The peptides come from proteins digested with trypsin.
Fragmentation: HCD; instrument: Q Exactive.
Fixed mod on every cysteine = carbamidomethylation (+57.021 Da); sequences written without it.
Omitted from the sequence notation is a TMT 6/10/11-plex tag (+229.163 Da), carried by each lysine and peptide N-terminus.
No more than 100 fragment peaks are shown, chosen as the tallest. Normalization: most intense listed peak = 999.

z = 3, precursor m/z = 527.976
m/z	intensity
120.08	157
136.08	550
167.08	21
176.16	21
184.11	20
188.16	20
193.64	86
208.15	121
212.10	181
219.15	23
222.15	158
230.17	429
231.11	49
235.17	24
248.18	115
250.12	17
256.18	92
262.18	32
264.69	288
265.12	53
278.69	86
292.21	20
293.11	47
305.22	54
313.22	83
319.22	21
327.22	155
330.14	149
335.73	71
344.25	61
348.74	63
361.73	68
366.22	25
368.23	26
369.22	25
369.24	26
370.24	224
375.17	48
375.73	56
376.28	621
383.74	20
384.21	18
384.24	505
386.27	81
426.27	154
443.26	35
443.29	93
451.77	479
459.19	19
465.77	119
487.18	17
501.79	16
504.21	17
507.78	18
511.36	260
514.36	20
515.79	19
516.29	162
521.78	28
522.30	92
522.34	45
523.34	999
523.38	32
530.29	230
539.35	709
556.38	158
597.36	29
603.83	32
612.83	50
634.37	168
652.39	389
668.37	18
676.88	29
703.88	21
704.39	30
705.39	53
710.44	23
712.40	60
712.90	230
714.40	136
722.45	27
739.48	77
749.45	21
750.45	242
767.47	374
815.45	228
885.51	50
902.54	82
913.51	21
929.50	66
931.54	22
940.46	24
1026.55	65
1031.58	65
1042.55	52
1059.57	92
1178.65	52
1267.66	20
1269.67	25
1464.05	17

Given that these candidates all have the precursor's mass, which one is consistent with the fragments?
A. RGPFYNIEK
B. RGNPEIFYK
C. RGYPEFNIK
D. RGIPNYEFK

Answer: D (RGIPNYEFK).

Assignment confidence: confident, 99%
Peak identities: 376.28 (y1), 523.34 (y2), 262.18 (y2^2+), 652.39 (y3), 815.45 (y4), 929.50 (y5), 1026.55 (y6), 386.27 (b1), 193.64 (b1^2+), 443.29 (b2), 222.15 (b2^2+), 556.38 (b3), 278.69 (b3^2+), 327.22 (b4^2+), 767.47 (b5), 384.24 (b5^2+), 465.77 (b6^2+), 1059.57 (b7), 530.29 (b7^2+), 603.83 (b8^2+), 634.37 (y3-18), 1178.65 (y8-18), 426.27 (b2-17), 539.35 (b3-17), 750.45 (b5-17), 375.73 (b5-17^2+), 913.51 (b6-17), 1042.55 (b7-17), 521.78 (b7-17^2+), 739.48 (a5), 1031.58 (a7), 522.30 (prec-17^3+), 184.11 (int. PN-28), 212.10 (int. PN), 265.12 (int. YE-28), 293.11 (int. YE), 375.17 (int. PNY), 504.21 (int. PNYE), 120.08 (imm F), 136.08 (imm Y), 230.17 (cleaved tag)